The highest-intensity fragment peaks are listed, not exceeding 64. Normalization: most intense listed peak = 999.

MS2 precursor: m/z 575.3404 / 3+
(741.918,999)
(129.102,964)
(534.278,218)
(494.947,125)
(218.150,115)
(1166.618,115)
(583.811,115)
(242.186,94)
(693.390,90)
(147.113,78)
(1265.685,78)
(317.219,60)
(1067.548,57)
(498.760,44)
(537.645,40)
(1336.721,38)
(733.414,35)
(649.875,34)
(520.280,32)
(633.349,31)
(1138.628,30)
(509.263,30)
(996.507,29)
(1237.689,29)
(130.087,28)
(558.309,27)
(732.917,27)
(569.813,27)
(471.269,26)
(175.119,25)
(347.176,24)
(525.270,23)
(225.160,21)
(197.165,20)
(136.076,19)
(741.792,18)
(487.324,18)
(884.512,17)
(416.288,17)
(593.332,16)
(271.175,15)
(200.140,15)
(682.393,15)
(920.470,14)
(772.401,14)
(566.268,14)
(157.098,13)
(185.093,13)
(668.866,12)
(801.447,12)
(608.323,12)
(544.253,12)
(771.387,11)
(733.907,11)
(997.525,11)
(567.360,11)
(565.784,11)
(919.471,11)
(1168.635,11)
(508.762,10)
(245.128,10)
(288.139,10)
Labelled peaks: 129.102 [y1-H2O], 130.087 [y1-NH3], 147.113 [y1], 157.098 [internal PS-CO], 185.093 [internal PS], 200.140 [y2-H2O], 218.150 [y2], 225.160 [b2-NH3], 242.186 [b2], 317.219 [y3], 416.288 [y4], 487.324 [y5], 494.947 [y14 3+], 537.645 [y15 3+], 567.360 [internal PSILR], 593.332 [y11 2+], 649.875 [y12 2+], 682.393 [internal PSILRD], 693.390 [y13 2+], 732.917 [y14-H2O 2+], 733.414 [y14-H2O 2+ iso1], 741.918 [y14 2+], 801.447 [y8], 1168.635 [y11-NH3], 1237.689 [b11]
Interpretation: LKPSILRDGQEAVVAK 99%
Elemental formula: C76H134N22O23
Calculated mass: 1722.9992 Da
Mass error: +0.1 ppm
Protein: Fructose-bisphosphate aldolase (Amuc_0721, B2UQ23)
Taxon: Akkermansia muciniphila
Neutral mass: 1722.999 Da

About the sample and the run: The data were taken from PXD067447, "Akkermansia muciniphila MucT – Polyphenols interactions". Taxonomy: Akkermansia muciniphila ATCC BAA-835. Conditions of this sample: strain: MucT (ATCC BAA-835); material: cells; medium: basal medium; treatment: vehicle control; time: 12 h. Digestion protease: trypsin. Instrument and fragmentation method: Orbitrap Exploris 480, HCD.